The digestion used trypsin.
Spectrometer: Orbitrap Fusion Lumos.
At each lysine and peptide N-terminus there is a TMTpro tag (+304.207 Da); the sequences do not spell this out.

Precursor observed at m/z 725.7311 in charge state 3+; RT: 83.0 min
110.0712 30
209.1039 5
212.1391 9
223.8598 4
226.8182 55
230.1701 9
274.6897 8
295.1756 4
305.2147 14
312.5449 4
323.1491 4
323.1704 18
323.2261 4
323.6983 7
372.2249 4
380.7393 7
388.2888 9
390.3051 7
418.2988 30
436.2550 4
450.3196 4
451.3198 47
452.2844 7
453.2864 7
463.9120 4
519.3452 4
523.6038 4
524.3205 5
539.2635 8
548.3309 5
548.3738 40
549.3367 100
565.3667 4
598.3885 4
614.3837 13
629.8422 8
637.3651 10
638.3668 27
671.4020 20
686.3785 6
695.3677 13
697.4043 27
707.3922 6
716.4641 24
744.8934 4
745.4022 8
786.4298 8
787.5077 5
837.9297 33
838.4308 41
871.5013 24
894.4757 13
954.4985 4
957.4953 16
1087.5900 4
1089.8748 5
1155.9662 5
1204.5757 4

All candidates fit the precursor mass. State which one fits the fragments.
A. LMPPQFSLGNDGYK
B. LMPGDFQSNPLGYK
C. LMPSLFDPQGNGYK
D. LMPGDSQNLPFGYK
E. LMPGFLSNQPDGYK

A, that is, LMPPQFSLGNDGYK. b and y ions with a match: 8 for A, 5 for B, 5 for C, 5 for D and 6 for E.

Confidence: firm
Fragment assignments:
451.3198	y1
614.3837	y2
671.4020	y3
786.4298	y4
957.4953	y6
418.2988	b1
549.3367	b2
871.5013	b5
1087.5900	b7-H2O
390.3051	a1
323.1704	internal PPQ
305.2147	intact tag